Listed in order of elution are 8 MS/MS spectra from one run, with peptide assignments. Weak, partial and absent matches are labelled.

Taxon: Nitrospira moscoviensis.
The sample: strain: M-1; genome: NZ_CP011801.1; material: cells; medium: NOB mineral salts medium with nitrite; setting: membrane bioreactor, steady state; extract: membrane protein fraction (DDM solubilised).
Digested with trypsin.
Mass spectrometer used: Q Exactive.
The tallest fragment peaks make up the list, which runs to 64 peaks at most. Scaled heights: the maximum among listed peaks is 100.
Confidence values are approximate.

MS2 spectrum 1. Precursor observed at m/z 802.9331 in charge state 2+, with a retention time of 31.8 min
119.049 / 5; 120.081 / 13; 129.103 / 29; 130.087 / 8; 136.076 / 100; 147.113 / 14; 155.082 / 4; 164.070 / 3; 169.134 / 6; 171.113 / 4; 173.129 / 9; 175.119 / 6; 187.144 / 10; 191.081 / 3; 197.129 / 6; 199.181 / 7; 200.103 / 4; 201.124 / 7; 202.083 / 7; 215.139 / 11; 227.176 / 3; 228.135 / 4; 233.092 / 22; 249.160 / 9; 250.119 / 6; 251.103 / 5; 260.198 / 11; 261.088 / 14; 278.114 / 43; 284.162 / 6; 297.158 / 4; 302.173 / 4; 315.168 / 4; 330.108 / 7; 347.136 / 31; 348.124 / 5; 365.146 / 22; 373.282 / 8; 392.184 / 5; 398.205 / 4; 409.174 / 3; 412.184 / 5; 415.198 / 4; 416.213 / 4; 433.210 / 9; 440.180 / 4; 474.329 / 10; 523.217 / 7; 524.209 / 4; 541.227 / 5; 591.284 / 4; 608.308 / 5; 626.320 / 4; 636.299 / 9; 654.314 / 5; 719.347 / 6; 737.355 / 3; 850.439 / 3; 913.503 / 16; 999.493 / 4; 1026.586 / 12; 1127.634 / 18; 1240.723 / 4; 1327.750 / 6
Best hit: YNSLTINN[Ammonia-loss]DITLLK (very low); alternatively YNSLTIN[Ammonia-loss]NDITLLK (very low)
Neutral mass: 1603.852 Da
Peak identities under the best match:
- y(1)-H2O, 129.103
- y(1)-NH3, 130.087
- imm. Y, 136.076
- y(1), 147.113
- int(SL-CO), 173.129
- int(LT-CO), 187.144
- int(LT-H2O), 197.129
- int(LL-CO), 199.181
- int(SL), 201.124
- int(NS), 202.083
- int(LT), 215.139
- int(LL), 227.176
- int(IN), 228.135
- a(2), 250.119
- y(2), 260.198
- b(2)-NH3, 261.088
- b(2), 278.114
- int(SLT-H2O), 284.162
- int(NSL-H2O), 297.158
- int(SLT), 302.173
- int(NSL), 315.168
- b(3)-H2O, 347.136
- b(3), 365.146
- y(3), 373.282
- int(NSLT), 416.213
- int(INN[Ammonia-loss]D), 440.180
- y(4), 474.329
- y(8), 913.503
- y(9), 1026.586
- y(10), 1127.634
- y(11), 1240.723
- y(12), 1327.750

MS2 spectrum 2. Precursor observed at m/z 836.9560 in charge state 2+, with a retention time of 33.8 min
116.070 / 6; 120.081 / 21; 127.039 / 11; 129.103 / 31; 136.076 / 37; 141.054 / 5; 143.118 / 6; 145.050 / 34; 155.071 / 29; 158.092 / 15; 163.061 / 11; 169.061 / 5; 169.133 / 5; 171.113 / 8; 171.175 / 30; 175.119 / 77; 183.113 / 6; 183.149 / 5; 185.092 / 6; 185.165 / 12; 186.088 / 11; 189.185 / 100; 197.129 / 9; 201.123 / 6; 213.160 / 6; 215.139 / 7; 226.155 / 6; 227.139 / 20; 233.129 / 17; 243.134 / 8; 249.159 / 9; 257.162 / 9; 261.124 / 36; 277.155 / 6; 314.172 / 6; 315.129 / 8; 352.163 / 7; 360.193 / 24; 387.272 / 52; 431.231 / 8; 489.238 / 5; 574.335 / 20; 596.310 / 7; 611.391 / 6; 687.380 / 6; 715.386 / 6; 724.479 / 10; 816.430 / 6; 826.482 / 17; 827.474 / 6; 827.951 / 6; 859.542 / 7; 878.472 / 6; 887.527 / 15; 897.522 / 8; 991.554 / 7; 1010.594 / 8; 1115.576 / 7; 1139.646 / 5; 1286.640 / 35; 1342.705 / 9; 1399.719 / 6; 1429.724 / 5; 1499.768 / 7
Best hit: [Formyl]-VVSPDRLNVYDIVR (fairly high)
Mods: formylation on the N-terminus
Monoisotopic mass: 1671.8944 Da
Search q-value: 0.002
From protein: Large ribosomal subunit protein uL4 (rplD, A0A0K2G9L7)
Neutral mass: 1671.897 Da
Peak identities:
- imm. Y, 136.076
- y(1)-NH3, 158.092
- y(1), 175.119
- b(2), 227.139
- y(2)-NH3, 257.162
- b(3), 314.172
- y(3), 387.272
- y(7)-NH3++, 431.231
- y(9)++, 574.335
- prec-H2O++, 827.951
- y(7), 878.472
- y(8), 991.554
- b(11), 1286.640
- y(11)-NH3, 1342.705
- b(12), 1399.719

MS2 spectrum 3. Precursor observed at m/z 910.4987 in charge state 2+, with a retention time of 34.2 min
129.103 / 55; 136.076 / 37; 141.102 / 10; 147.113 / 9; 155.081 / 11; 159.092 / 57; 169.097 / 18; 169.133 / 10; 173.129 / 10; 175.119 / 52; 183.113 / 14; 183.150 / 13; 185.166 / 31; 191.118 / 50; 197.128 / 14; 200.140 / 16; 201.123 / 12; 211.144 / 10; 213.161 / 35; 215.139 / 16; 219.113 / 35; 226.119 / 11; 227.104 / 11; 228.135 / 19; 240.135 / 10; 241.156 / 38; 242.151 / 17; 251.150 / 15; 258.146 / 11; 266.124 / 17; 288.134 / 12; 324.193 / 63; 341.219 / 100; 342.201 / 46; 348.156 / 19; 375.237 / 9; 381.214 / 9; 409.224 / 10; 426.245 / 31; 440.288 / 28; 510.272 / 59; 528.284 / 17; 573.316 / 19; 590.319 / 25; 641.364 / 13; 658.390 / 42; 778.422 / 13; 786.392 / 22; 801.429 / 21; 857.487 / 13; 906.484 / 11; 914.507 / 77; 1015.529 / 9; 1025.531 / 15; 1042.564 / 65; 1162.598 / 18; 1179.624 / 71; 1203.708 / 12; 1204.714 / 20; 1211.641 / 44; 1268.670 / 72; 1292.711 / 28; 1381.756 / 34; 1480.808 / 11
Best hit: [Formyl]-VLTWLHQGAQPSVTVR (fairly high)
Mods: formylation on the N-terminus
Monoisotopic mass: 1818.9741 Da
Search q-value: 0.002
From protein: Small ribosomal subunit protein bS16 (rpsP, A0A0K2GGK0)
Neutral mass: 1818.983 Da
Peak identities:
- imm. W, 159.092
- int(VT-CO), 173.129
- y(1), 175.119
- int(VT-H2O), 183.113
- int(LT-H2O), 197.128
- int(VT), 201.123
- a(2), 213.161
- int(LT), 215.139
- int(QP), 226.119
- b(2), 241.156
- int(LH), 251.150
- int(HQ), 266.124
- int(TW), 288.134
- b(3)-H2O, 324.193
- b(3), 342.201
- y(3), 375.237
- b(4)-H2O, 510.272
- b(4), 528.284
- y(11)++, 590.319
- b(5), 641.364
- y(6), 658.390
- b(6), 778.422
- y(8), 857.487
- b(7), 906.484
- y(9), 914.507
- y(10)-NH3, 1025.531
- y(10), 1042.564
- b(10), 1162.598
- y(11), 1179.624
- y(12), 1292.711

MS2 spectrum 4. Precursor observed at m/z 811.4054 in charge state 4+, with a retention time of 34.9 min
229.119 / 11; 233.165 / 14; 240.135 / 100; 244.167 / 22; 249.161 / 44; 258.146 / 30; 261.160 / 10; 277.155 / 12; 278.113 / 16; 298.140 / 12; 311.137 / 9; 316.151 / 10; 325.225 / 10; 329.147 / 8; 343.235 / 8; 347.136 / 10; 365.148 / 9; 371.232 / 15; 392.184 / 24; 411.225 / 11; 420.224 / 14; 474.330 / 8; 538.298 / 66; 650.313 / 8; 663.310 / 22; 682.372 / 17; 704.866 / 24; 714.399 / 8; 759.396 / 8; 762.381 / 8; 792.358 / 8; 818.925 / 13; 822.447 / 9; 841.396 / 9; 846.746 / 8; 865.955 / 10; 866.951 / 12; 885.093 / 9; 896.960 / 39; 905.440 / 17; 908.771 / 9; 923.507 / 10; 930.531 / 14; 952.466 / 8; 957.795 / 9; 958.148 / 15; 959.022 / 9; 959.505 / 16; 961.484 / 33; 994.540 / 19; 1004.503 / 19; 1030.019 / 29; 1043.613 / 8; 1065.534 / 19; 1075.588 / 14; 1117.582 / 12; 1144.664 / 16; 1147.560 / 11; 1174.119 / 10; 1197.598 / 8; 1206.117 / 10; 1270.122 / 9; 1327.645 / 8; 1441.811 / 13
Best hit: GTVIFADGSTYAHEGVLDFADVGLRTETGSR isolated at M+1 (high)
Mods: none
Monoisotopic mass: 3240.5687 Da
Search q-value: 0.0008
From protein: RND efflux system, membrane fusion protein (NITMOv2_0024, A0A0K2G6A9)
Neutral mass: 3241.592 Da (M+1 peak)
Peak identities:
- int(LD), 229.119
- int(IF-CO), 233.165
- b(3)-H2O, 240.135
- b(3), 258.146
- int(IF), 261.160
- a(4), 343.235
- b(4), 371.232
- y(4), 420.224
- y(10)++, 538.298
- y(6), 650.313
- y(13)++, 704.866
- y(14)++, 762.381
- y(15)++, 818.925
- y(24)+++, 846.746
- y(25)+++, 885.093
- y(17)++, 896.960
- y(26)+++, 908.771
- y(27)+++, 957.795
- y(9)-NH3, 959.505
- y(18)++, 961.484
- y(19)++, 1030.019
- y(20)++, 1065.534
- y(10), 1075.588
- y(22)++, 1197.598

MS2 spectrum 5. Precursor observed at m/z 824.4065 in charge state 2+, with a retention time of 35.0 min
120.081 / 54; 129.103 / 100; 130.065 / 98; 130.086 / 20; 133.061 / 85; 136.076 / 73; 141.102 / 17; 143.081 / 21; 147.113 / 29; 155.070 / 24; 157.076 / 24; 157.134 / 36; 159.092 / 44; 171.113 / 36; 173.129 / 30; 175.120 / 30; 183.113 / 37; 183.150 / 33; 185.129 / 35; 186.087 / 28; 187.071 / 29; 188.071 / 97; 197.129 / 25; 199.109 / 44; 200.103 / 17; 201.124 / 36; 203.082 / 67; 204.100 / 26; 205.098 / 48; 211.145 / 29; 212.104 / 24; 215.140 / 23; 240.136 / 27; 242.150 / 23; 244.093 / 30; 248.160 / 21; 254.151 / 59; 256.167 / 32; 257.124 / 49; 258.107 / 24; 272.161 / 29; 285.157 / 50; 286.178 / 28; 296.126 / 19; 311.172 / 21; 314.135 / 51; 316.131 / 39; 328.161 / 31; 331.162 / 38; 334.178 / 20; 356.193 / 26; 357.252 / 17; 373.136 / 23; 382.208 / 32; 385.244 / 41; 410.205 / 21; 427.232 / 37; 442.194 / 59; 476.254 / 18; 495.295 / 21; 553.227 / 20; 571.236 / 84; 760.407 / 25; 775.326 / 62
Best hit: VGQAAIGYIPTDQEW (fairly high)
Mods: none
Monoisotopic mass: 1646.7940 Da
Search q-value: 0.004
Neutral mass: 1646.798 Da
Peptide ends: one end was not made by the enzyme
Peak identities:
- a(2), 129.103
- imm. Y, 136.076
- imm. W, 159.092
- y(1), 205.098
- int(AIG), 242.150
- int(AAI), 256.167
- int(GQA), 257.124
- b(3), 285.157
- int(PTD-H2O), 296.126
- int(PTD), 314.135
- y(2)-H2O, 316.131
- int(GQAA), 328.161
- int(IGY), 334.178
- b(4), 356.193
- int(DQE), 373.136
- b(5)-NH3, 410.205
- b(5), 427.232
- int(PTDQ), 442.194
- int(PTDQE), 571.236
- b(8), 760.407
- y(6), 775.326

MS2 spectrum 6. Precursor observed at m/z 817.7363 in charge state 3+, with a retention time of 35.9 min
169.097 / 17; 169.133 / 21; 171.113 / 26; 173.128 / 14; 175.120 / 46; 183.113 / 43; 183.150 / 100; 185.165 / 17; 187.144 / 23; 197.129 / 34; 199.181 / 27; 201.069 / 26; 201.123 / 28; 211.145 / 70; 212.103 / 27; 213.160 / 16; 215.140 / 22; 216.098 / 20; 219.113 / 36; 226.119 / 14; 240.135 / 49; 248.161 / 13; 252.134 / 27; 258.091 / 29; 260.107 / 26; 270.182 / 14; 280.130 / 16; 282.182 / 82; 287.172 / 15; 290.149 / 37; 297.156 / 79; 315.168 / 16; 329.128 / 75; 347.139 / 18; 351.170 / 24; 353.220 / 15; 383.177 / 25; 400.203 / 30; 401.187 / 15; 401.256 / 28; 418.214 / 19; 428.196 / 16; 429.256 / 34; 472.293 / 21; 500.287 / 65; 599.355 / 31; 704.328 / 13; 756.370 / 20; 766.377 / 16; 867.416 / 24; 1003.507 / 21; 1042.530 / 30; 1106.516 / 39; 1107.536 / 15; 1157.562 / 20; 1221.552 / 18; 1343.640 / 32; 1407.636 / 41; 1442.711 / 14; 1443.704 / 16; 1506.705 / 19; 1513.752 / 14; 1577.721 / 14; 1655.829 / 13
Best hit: AGMSVPIAFAVWDGANIERN[Deamidated]GM[Oxidation]K (medium); alternatively AGMSVPIAFAVWDGAN[Deamidated]IERNGM[Oxidation]K (very low)
From protein: Putative Nitrite oxidoreductase, membrane subunit (NITMOv2_3624, A0A0K2GGE5)
Neutral mass: 2450.187 Da
Peak identities under the best match:
- b(3), 260.107
- y(3)-CH4SO, 287.172
- b(4)-H2O, 329.128
- b(4), 347.139
- y(3), 351.170
- b(5)-H2O, 428.196
- y(12)++, 704.328
- y(18)++, 1003.507
- y(10)-CH4SO, 1042.530
- y(10), 1106.516
- y(11)-CH4SO, 1157.562
- y(11), 1221.552
- y(12)-CH4SO, 1343.640
- y(12), 1407.636
- y(13)-CH4SO, 1442.711
- y(13)-CH4SO isotope, 1443.704
- y(13), 1506.705
- y(14)-CH4SO, 1513.752
- y(14), 1577.721

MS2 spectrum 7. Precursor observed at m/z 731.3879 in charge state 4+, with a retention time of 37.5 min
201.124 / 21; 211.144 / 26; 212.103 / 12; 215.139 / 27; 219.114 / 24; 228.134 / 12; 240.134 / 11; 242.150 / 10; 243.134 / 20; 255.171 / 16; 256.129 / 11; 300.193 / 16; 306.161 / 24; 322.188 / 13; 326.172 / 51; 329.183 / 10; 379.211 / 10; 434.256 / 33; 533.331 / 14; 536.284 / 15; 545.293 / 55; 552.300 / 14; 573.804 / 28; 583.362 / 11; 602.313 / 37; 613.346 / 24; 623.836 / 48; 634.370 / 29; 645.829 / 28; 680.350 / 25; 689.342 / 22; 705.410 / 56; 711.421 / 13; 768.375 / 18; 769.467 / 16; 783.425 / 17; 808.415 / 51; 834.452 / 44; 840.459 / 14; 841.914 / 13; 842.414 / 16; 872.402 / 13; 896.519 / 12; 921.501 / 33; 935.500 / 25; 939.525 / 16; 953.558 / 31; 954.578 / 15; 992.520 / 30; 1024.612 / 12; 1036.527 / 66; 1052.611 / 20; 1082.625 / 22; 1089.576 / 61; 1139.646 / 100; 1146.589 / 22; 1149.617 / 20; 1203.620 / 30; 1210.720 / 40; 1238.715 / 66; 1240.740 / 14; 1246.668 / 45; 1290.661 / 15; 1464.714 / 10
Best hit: SVIEALRLAEGVFASSSGGPGTEATVKMR isolated at M+2 (high)
Mods: none
Monoisotopic mass: 2919.5124 Da
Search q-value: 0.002
From protein: Putative Vitamin B12 transporter BtuB (NITMOv2_1830, A0A0K2GBC1)
Neutral mass: 2921.522 Da (M+2 peak)
Peak identities:
- int(TV), 201.124
- int(GGP), 212.103
- int(IE-CO), 215.139
- int(FA), 219.114
- int(IE), 243.134
- int(PGT), 256.129
- b(3), 300.193
- y(2), 306.161
- y(3), 434.256
- y(10)-H2O++, 536.284
- y(10)++, 545.293
- y(11)++, 573.804
- y(12)++, 602.313
- y(5), 634.370
- y(13)++, 645.829
- y(14)++, 689.342
- y(6), 705.410
- y(16)++, 768.375
- b(7), 769.467
- y(7), 834.452
- y(17)++, 841.914
- y(17)++ isotope, 842.414
- y(8), 935.500
- y(9), 992.520
- b(10), 1082.625
- y(10), 1089.576
- b(11), 1139.646
- y(11), 1146.589
- y(12), 1203.620
- a(12), 1210.720
- b(12), 1238.715
- y(13), 1290.661
- y(15), 1464.714

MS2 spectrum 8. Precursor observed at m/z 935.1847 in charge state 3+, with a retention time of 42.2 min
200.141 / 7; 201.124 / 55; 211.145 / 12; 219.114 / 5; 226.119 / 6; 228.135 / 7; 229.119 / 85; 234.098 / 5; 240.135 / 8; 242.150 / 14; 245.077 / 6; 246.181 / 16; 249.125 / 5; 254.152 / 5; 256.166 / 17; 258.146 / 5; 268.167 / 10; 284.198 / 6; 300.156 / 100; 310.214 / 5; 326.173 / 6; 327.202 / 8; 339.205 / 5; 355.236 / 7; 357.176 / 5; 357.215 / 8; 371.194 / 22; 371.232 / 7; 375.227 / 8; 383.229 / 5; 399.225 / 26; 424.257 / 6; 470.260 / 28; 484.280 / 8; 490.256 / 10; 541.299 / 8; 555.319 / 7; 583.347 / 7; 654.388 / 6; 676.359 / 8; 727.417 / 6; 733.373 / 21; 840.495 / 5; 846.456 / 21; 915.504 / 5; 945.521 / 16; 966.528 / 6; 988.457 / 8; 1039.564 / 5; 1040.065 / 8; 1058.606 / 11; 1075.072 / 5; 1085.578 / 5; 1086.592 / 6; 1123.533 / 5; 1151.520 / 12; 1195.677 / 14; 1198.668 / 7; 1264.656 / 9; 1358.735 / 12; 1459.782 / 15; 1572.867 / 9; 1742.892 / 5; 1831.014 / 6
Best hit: DLAVALAAFTSGLLTYHLVLGSVDEVK isolated at M+1 (high)
Mods: none
Monoisotopic mass: 2801.5215 Da
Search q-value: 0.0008
From protein: HTH tetR-type domain-containing protein (NITMOv2_3878, A0A0K2GH27)
Neutral mass: 2802.532 Da (M+1 peak)
Peak identities:
- a(2), 201.124
- int(AF), 219.114
- b(2), 229.119
- int(SGL-H2O), 240.135
- int(AVA), 242.150
- int(DE), 245.077
- y(2), 246.181
- int(FT), 249.125
- int(ALA), 256.166
- int(SGL), 258.146
- int(LAV), 284.198
- b(3), 300.156
- int(ALAA), 327.202
- int(LAVA), 355.236
- y(3)-H2O, 357.215
- a(4), 371.232
- y(3), 375.227
- b(4), 399.225
- b(5), 470.260
- y(4), 490.256
- b(6), 583.347
- b(7), 654.388
- y(6), 676.359
- y(7), 733.373
- y(8), 846.456
- y(17)++, 915.504
- y(9), 945.521
- y(19)++, 1039.564
- y(19)++ isotope, 1040.065
- y(10), 1058.606
- y(20)++, 1075.072
- y(11), 1195.677
- y(12), 1358.735
- y(13), 1459.782
- y(14), 1572.867